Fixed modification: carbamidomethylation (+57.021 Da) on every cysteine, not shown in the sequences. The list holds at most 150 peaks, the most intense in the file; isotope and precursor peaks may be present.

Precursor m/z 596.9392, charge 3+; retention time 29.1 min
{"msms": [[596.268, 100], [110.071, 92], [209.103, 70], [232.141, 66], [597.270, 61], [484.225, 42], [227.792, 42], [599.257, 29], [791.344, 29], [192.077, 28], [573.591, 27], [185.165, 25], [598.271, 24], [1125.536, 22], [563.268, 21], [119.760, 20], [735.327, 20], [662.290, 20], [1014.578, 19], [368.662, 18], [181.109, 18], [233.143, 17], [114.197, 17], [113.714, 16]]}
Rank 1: AHDNHTGLAHHNHDGR - 90%
PTMs: none; Chemical formula: C72H105N31O24; Calculated monoisotopic mass: 1787.7949 Da; Bonds covered: 4 of 15; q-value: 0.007; Precursor neutral mass: 1787.796 Da; Stretches of unproven order: A1-H2, D3-H10, H11-N12, H13-D14, G15-R16
Fragment matches:
  110.071 immonium H
  181.109 a2
  209.103 b2
  232.141 y2
  233.143 y2+i
  484.225 y4
  735.327 y6

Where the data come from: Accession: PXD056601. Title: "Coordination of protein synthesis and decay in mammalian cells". Material from Mus musculus was analysed. Proteolytic enzyme: trypsin. The peptide ions were fragmented by HCD; the mass spectrometer was Orbitrap Exploris 480.